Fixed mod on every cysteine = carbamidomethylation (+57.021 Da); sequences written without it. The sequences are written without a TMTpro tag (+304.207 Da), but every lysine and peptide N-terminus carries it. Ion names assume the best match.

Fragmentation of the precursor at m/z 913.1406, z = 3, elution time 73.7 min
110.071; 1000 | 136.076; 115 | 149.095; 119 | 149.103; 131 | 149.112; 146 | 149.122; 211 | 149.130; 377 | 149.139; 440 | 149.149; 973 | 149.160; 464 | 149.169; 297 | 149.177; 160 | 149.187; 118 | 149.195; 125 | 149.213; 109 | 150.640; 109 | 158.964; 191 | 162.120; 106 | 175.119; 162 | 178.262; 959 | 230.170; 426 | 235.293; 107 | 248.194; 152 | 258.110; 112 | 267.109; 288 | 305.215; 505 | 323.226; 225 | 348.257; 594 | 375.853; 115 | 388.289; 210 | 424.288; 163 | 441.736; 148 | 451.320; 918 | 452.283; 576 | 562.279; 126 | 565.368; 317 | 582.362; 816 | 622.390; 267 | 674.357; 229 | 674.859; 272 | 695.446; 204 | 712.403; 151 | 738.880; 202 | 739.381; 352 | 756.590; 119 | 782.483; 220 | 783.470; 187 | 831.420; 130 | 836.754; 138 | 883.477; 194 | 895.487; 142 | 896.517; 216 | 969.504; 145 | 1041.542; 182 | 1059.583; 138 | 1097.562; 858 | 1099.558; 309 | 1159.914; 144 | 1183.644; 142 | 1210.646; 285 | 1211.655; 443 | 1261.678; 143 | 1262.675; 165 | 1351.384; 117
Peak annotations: 451.320 y1, 582.362 y2, 695.446 y3, 782.483 y4, 896.517 y5, 1059.583 y6, 1261.678 y8, 452.283 b1, 565.368 b2, 622.390 b3, 969.504 b6, 1097.562 b8, 1210.646 b9, 674.357 b10^2, 738.880 b11^2, 424.288 a1, 110.071 immonium H, 136.076 immonium Y, 305.215 tag ion, 674.859 b10^2 isotope, 739.381 b11^2 isotope, 1262.675 y8 isotope
Proposed sequence: FIGMESAGIHETTYNSIMK
Match probability: 0.90
Molecular formula: C109[13C]14H195N25[15N]4O36S2
Precursor error: -4.1 ppm
Share of listed intensity explained: 45%
Cleavages seen: 14 of 18
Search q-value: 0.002
Measured neutral mass: 2736.400 Da
Termini: one end was not made by the enzyme
Order taken from the database: M4-S6, A7-G8

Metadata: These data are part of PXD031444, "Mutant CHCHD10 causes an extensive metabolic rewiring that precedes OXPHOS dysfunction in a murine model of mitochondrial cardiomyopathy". The sample comes from Mus musculus. Conditions of this sample: material: heart. The sample was digested using trypsin. Run on Orbitrap Fusion Lumos, fragmented with HCD.